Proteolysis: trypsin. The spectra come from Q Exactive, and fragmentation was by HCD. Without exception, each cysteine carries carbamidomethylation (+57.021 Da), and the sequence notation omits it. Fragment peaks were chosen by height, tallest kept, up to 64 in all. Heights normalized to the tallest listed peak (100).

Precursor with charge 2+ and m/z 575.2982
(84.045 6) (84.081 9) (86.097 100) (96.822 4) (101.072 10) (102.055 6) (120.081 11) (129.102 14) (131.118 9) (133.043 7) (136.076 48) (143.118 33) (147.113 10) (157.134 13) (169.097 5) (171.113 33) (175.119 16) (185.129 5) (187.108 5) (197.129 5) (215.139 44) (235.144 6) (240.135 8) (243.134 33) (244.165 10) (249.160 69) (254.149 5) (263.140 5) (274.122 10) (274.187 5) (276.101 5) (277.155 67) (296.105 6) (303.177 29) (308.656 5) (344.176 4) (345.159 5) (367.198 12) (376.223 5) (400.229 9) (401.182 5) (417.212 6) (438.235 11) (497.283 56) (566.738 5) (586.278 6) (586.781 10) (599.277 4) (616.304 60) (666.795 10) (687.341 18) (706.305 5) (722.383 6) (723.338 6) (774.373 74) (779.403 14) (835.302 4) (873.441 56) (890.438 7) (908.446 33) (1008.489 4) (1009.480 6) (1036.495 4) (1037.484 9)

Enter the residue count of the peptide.
The peptide is 10 residues long.

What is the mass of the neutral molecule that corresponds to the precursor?
1148.582 Da, calculated as (m/z − 1.00728) × 2.

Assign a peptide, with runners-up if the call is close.
LYVSAPTDQR
Estimated probability: 0.99

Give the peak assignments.
84.045 -> imm Q-NH3; 86.097 -> imm L/I; 101.072 -> imm Q; 136.076 -> imm Y; 169.097 -> internal-AP; 175.119 -> y1+; 187.108 -> internal-VS; 235.144 -> internal-YV-CO; 249.160 -> a2+; 263.140 -> internal-YV; 277.155 -> b2+; 303.177 -> y2+; 308.656 -> y5++; 344.176 -> y6++; 376.223 -> b3+; 401.182 -> y3-NH3+; 599.277 -> y5-NH3+; 616.304 -> y5+; 687.341 -> y6+; 774.373 -> y7+; 873.441 -> y8+; 1036.495 -> y9+

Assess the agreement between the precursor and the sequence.
The mass error is -0.6 ppm, as the calculated m/z is 575.2986.

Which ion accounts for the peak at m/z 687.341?
Assignment for m/z 687.341: y6+, i.e. the last 6 residues (APTDQR), charge 1+.

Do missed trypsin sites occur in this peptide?
Missed cleavages: none.

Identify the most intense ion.
The peak at m/z 86.097 is assigned to imm L/I, which represents the immonium ion of leucine or isoleucine.